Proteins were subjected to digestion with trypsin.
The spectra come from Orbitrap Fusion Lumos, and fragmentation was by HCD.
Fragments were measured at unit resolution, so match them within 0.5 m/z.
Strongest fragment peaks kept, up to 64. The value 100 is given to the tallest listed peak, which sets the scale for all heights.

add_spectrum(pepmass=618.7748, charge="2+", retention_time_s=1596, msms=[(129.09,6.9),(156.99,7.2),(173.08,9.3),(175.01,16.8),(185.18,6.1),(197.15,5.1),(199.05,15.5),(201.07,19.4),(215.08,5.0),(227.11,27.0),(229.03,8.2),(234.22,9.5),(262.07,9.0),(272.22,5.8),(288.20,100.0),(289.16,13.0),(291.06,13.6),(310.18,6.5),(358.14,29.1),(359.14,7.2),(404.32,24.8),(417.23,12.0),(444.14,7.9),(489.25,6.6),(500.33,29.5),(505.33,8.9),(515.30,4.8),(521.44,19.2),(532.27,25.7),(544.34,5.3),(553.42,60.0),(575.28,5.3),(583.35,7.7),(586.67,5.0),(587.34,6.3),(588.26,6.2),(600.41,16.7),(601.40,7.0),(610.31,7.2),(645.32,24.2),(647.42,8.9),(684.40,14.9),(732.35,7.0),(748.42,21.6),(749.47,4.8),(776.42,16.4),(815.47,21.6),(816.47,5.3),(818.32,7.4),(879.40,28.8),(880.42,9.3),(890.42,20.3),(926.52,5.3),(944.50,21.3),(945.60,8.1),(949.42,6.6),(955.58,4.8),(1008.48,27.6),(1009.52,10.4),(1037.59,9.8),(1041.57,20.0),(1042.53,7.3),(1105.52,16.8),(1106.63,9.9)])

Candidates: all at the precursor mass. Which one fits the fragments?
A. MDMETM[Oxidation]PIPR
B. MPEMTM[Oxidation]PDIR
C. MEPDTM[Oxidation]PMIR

B, which is MPEMTM[Oxidation]PDIR. In terms of matched b and y ions, the counts are 4 for A, 13 for B and 8 for C.

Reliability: 0.90
Runners-up: MPEM[Oxidation]TMPDIR, probability 0.10
Peak annotations (first sequence): 175.01 [y1], 288.20 [y2], 500.33 [y4], 647.42 [y5], 748.42 [y6], 879.40 [y7], 1008.48 [y8], 1105.52 [y9], 553.42 [y9^2], 229.03 [b2], 358.14 [b3], 489.25 [b4], 949.42 [b8], 544.34 [y9-H2O^2], 201.07 [a2], 359.14 [b3 13C], 749.47 [y6 13C], 880.42 [y7 13C], 1009.52 [y8 13C], 1106.63 [y9 13C]